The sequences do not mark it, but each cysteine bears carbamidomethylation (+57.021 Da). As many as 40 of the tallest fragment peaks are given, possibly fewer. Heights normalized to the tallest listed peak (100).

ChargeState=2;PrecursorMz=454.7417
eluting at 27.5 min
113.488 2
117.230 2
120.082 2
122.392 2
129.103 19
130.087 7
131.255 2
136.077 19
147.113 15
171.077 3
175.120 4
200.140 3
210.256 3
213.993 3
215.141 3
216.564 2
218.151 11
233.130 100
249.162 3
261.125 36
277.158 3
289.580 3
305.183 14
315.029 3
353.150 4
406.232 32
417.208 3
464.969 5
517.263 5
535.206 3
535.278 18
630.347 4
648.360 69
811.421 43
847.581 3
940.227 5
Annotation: 129.103 is y1-H2O | 130.087 is y1-NH3 | 136.077 is immonium Y | 147.113 is y1 | 200.140 is y2-H2O | 218.151 is y2 | 233.130 is a2 | 249.162 is YL-CO internal | 261.125 is b2 | 277.158 is YL internal | 305.183 is y3 | 406.232 is y4 | 517.263 is y5-H2O | 535.278 is y5 | 630.347 is y6-H2O | 648.360 is y6 | 811.421 is y7
Candidates:
1) PYLETSAK, moderate
2) PYIETSAK, very weak
Neutral mass: 907.469 Da

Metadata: Material from Homo sapiens was analysed. Ion dissociation was performed by HCD.